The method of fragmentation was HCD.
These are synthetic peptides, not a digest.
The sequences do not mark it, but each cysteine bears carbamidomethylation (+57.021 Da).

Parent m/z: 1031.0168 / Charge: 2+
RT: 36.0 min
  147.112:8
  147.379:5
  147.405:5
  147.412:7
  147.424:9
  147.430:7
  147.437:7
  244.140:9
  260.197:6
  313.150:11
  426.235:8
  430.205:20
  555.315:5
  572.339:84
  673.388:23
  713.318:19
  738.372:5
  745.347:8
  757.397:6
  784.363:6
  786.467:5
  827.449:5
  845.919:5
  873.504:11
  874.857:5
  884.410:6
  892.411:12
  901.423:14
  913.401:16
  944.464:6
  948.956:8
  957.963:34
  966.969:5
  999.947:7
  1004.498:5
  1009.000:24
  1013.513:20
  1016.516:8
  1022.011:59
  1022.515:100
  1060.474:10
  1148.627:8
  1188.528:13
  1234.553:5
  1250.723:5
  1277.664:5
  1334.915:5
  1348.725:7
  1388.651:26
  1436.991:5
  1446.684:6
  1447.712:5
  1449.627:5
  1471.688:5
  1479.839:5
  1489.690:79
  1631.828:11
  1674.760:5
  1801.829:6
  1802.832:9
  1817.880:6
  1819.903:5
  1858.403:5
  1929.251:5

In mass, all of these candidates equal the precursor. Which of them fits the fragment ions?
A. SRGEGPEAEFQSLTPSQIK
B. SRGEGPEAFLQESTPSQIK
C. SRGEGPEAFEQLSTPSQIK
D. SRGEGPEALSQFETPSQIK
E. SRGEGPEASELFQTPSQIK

A. Counting the matched b and y ions gives 24 for A, 18 for B, 21 for C, 18 for D and 18 for E.

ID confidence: 0.99
Labelled peaks: 1022.515 is parent-NH3++; 572.339 is y5+; 1489.690 is b14+; 1022.011 is parent-H2O++; 957.963 is b18++; 1388.651 is b13+; 673.388 is y6+; 430.205 is b4+; 713.318 is b7+; 913.401 is b9+; 901.423 is b17++; 1188.528 is b11+; 892.411 is b17-H2O++; 873.504 is y8+; 1631.828 is y15+; 313.150 is internal PSQ; 1060.474 is b10+; 244.140 is b2+; 1802.832 is b17+ M+1; 745.347 is b14++; 948.956 is b18-H2O++; 1148.627 is y10+; 426.235 is internal PSQI; 147.112 is y1+; 1348.725 is y12+; 260.197 is y2+; 1817.880 is y17+; 784.363 is b8+; 1801.829 is b17+; 555.315 is y5-NH3+; 1277.664 is y11+; 786.467 is y7+; 1471.688 is b14-H2O+